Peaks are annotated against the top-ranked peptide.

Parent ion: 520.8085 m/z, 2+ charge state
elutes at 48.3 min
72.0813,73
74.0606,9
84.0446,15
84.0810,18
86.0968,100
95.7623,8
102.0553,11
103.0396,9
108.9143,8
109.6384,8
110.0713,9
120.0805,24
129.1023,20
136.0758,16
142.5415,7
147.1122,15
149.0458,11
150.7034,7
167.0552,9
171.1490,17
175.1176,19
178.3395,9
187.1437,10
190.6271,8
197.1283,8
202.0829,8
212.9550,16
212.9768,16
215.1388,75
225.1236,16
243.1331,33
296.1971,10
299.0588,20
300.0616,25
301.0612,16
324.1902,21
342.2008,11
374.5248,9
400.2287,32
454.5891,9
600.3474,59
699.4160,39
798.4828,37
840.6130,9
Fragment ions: 72.0813 is V immonium, 84.0446 is E-H2O immonium, 86.0968 is L/I immonium, 102.0553 is a1, 175.1176 is y1, 215.1388 is a2, 225.1236 is b2-H2O, 243.1331 is b2, 324.1902 is b3-H2O, 342.2008 is b3, 400.2287 is y3, 600.3474 is y5, 699.4160 is y6, 798.4828 is y7
Possible sequences:
1) EIVVSLPQR (confidence 99%)
Modified residues: none
Theoretical neutral mass: 1039.6026 Da
Precursor error: -0.1 ppm
Protein match: Nucleoporin 210 (NUP210, F1MPW7)
Position in protein: 1550-1558
Organism: Bos taurus

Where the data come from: Derived from Bos taurus. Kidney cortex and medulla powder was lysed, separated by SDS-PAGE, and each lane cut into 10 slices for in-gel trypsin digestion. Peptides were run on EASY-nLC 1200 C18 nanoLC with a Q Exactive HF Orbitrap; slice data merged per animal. The sample: strain: German Holstein; material: kidney cortex and medulla; medium: total mixed ration, 15% crude protein. Enzyme used for proteolysis: trypsin. Measurements were performed with Q Exactive HF as the instrument.